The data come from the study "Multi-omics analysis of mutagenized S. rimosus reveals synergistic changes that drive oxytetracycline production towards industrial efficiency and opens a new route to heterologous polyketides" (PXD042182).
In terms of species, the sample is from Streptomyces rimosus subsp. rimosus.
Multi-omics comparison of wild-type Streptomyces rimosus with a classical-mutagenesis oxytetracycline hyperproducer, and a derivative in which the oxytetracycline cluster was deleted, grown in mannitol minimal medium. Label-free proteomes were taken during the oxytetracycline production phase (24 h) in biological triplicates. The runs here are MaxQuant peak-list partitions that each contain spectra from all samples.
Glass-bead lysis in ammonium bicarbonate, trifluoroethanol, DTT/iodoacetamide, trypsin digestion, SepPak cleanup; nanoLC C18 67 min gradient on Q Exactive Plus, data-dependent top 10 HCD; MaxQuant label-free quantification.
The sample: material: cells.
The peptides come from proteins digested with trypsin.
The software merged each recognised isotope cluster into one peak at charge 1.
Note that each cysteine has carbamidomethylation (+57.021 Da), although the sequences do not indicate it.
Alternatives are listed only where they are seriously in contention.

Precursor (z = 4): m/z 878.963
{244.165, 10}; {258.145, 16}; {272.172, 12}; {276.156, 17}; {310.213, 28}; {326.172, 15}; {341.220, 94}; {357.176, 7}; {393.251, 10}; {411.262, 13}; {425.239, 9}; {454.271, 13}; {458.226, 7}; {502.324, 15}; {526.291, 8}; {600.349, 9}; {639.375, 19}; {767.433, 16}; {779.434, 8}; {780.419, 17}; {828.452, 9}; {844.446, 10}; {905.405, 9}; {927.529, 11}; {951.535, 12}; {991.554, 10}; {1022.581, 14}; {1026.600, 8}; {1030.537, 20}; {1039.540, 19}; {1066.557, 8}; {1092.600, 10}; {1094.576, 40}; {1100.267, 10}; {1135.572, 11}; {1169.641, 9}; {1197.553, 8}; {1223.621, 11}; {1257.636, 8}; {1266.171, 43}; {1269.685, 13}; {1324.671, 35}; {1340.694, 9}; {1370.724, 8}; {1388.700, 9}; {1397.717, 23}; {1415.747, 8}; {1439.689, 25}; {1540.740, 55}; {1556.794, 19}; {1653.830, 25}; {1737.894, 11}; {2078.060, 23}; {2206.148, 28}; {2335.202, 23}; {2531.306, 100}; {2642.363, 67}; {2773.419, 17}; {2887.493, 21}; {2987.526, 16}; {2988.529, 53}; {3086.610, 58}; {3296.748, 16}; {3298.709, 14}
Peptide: SQPIVTLDQPVEKPDLVLTDTEGEKYDLIEK
Estimated confidence: 99%
Modified residues: none | Share of listed intensity explained: 60% | From protein: SCO1/SenC (SRIMR7_19125, A0ABY3Z415) | Position in protein: 41-71 | Neutral mass: 3511.823 Da
Peak annotations: 258.15: y2-H2O+, 276.16: y2+, 310.21: internal PIV, 326.17: internal PVE, 357.18: internal LDQ, 411.26: internal PIVT, 425.24: internal PDLV, 454.27: internal PVEK, 458.23: internal TLDQ, 502.32: y4+, 639.38: internal PIVTLD, 780.42: y6+, 844.45: y22+++, 1030.54: y18-H2O++, 1039.54: y18++, 1094.58: y9+, 1223.62: y10+, 1257.64: y22-NH3++, 1266.17: y22++, 1324.67: y11+, 1439.69: y12+, 1540.74: y13+, 1653.83: y14+, 2078.06: y18+, 2206.15: y19+, 2335.20: y20+, 2531.31: y22+, 2642.36: y23-NH3+, 2887.49: y25+, 2988.53: y26+